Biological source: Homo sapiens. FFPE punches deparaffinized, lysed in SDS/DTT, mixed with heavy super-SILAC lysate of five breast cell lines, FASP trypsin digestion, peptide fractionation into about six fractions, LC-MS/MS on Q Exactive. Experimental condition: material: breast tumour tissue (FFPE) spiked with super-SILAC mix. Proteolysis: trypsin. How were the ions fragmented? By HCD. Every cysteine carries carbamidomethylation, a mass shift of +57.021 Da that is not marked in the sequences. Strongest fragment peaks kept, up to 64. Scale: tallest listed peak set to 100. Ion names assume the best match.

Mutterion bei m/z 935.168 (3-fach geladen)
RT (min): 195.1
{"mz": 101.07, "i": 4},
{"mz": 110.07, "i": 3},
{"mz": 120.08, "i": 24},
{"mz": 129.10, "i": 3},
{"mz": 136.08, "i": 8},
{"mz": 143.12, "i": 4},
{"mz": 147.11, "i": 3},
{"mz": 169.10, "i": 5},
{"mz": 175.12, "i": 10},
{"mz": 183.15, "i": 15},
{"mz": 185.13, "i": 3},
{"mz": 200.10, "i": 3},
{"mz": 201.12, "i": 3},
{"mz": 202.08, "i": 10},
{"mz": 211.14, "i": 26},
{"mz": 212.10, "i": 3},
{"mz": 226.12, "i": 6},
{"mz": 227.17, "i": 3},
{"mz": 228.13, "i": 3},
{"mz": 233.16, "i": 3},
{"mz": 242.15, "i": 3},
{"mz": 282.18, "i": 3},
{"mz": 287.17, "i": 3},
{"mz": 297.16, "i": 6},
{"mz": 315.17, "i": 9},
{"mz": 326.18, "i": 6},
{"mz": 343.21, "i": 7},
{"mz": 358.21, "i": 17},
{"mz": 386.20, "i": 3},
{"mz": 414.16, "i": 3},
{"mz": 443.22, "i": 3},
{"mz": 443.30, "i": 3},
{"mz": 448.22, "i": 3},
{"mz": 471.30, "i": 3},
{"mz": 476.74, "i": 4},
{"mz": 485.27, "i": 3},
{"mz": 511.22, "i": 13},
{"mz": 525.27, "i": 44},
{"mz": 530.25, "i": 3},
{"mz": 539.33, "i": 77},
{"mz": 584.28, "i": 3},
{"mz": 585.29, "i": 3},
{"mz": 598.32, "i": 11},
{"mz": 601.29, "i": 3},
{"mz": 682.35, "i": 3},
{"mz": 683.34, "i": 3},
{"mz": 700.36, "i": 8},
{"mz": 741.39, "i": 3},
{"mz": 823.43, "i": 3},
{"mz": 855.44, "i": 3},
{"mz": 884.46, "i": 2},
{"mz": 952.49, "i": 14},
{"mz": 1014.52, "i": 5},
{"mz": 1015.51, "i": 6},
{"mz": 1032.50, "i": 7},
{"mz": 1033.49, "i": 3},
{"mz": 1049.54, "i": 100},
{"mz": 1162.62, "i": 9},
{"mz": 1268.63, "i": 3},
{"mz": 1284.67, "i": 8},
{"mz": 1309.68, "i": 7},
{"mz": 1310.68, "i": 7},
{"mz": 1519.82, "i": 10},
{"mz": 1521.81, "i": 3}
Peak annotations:
mz,ion
175.12,y1 +R
343.21,y3 +PA
539.33,y5 +PV
741.39,y7 +SD
855.44,y8 +N
952.49,y9 +P
476.74,y9 2+
1049.54,y10 +P
525.27,y10 2+
1162.62,y11 +I
1309.68,y12 +F
1519.82,y14 +PL
202.08,b2 +NS
315.17,b3 +L
443.22,b4 +Q
530.25,b5 +S
601.29,b6 +A
700.36,b7 +V
1014.52,b10 +SNI
1284.67,b13 +AQA
326.18,y3-NH3
1032.50,y10-NH3
297.16,b3-H2O
682.35,b7-H2O
683.34,b7-NH3
287.17,a3
169.10,internal AP
183.15,internal PL-CO
185.13,internal IA
200.10,internal AQ
201.12,internal SL
211.14,internal PL
212.10,internal PN
228.13,internal NI
242.15,internal LQ
282.18,internal APL
358.21,internal PLF
386.20,internal QSAV
414.16,internal PNSD
471.30,internal PLFI
511.22,internal PPNSD
101.07,imm(Q)
120.08,imm(F)
1310.68,y12 isotope
Possible identities:
1. NSLQSAVSNIAQAPLFIPPNSDPVPAR 99%
Calculated mass: 2802.4664 Da | Intensity explained: 86% | Bonds covered: 17 of 26 | Protein match: Calcium-activated chloride channel regulator 2 (CLCA2, Q9UQC9) | Protein positions: 872-898 | Taxon: Homo sapiens